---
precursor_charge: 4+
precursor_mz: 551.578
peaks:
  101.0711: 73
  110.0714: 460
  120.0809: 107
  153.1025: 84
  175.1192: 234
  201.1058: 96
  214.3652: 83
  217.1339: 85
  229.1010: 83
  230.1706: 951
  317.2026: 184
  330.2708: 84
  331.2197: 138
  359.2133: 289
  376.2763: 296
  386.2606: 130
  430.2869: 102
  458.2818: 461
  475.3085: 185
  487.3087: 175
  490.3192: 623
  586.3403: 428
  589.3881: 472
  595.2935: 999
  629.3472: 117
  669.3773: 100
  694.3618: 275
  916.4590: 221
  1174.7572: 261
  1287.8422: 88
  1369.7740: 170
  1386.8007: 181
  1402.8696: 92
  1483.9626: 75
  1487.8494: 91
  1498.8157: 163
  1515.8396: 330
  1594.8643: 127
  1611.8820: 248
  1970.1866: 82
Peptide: [+229.1629]-EVQTNDLK[+229.1629]EVVNK[+229.1629]
Reliability: very high, 99%
Modifications: a TMT 6/10/11-plex tag on the N-terminus, a TMT 6/10/11-plex tag on K8 and a TMT 6/10/11-plex tag on K13 | Calculated monoisotopic mass: 2202.2828 Da | Explained intensity: 60% | Protein match: Small ribosomal subunit protein eS1 (RPS3A, P61247) | Organism: Homo sapiens
Interpreted peaks:
y(1) 376.2763
y(2) 490.3192
y(3) 589.3881
y(6) 1174.7572
y(7) 1287.8422
y(8) 1402.8696
b(1) 359.2133
b(2) 458.2818
b(3) 586.3403
b(6) 916.4590
b(8) 1386.8007
b(9) 1515.8396
b(4)-H2O 669.3773
b(8)-NH3 1369.7740
b(9)-NH3 1498.8157
a(1) 331.2197
a(2) 430.2869
a(9) 1487.8494
int K[+229.1629]E 487.3087
imm(Q) 101.0711
cleaved tag 230.1706

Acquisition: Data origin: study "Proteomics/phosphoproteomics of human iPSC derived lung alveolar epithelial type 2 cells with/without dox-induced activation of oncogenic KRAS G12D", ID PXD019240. The sample was taken from Homo sapiens. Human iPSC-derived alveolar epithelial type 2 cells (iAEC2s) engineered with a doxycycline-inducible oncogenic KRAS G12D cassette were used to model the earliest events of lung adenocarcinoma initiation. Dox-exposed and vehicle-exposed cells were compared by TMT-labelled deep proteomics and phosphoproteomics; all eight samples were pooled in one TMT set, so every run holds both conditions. Sample details: strain: iPSC line with NKX2-1 GFP and SFTPC tdTomato reporters; material: iPSC-derived alveolar epithelial type 2 cells; genotype: doxycycline-inducible KRAS G12D in AAVS1; extract: whole proteome; tmt mix: doxycycline vs vehicle. Protein cleavage by trypsin. Tandem mass spectra were obtained on Q Exactive HF-X. Charge deconvolution was applied to those fragments whose charge was readable.